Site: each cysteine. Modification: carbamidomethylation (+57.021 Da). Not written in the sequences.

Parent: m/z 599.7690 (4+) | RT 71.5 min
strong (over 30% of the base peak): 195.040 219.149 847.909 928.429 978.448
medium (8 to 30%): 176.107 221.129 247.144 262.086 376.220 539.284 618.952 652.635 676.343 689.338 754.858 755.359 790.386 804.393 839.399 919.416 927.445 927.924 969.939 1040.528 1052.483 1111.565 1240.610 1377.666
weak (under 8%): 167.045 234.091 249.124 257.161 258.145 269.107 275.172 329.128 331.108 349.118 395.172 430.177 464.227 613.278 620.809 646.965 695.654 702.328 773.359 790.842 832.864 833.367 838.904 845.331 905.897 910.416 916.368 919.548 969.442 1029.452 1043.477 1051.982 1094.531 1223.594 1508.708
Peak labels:
| m/z | ion |
|---|---|
| 275.172 | y2 +QK |
| 376.220 | y3 +T |
| 539.284 | y4 +Y |
| 676.343 | y5 +H |
| 790.386 | y6 +N |
| 927.445 | y7 +H |
| 464.227 | y7(2+) |
| 1040.528 | y8 +L |
| 1111.565 | y9 +A |
| 1240.610 | y10 +E |
| 620.809 | y10(2+) |
| 1377.666 | y11 +H |
| 689.338 | y11(2+) |
| 1508.708 | y12 +M |
| 754.858 | y12(2+) |
| 804.393 | y13(2+) +V |
| 847.909 | y14(2+) +S |
| 927.924 | y15(2+) +C |
| 618.952 | y15(3+) |
| 978.448 | y16(2+) +T |
| 652.635 | y16(3+) |
| 1051.982 | y17(2+) +F |
| 195.040 | b2 +GD(na) |
| 257.161 | y2-18 |
| 258.145 | y2-17 |
| 773.359 | y6-17 |
| 910.416 | y7-17 |
| 1094.531 | y9-17 |
| 1223.594 | y10-17 |
| 838.904 | y14-18(2+) |
| 839.399 | y14-17(2+) |
| 919.416 | y15-17(2+) |
| 969.442 | y16-18(2+) |
| 969.939 | y16-17(2+) |
| 1043.477 | y17-17(2+) |
| 167.045 | a2 |
| 219.149 | internal-VF-28 |
| 221.129 | internal-FT-28 |
| 234.091 | internal-TC-28 |
| 247.144 | internal-VF |
| 249.124 | internal-FT |
| 262.086 | internal-TC |
| 269.107 | internal-MH |
| 331.108 | internal-TCS-18 |
| 349.118 | internal-TCS |
| 755.359 | y12(2+) isotope |
| 928.429 | y15(2+) isotope |
| 1052.483 | y17(2+) isotope |
Top candidate: GDVFTCSVMHEALHNHYTQK plus a sodium ion in place of a proton (+21.982 Da), site not determined (very likely)
Precursor neutral mass: 2395.047 Da

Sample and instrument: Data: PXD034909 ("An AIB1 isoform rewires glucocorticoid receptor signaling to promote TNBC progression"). Species: Homo sapiens. Recorded for this sample: strain: HEK-293T; material: cells; genotype: transient overexpression of murine AIB1 exon 5 skipped isoform (AIB1∆5); time: 24 h after transfection; treatment: pull-down with anti-AIB1 antibody; extract: AIB1 immunoprecipitate. The digest was prepared with trypsin. Spectra from Orbitrap Fusion Lumos, fragmentation method HCD.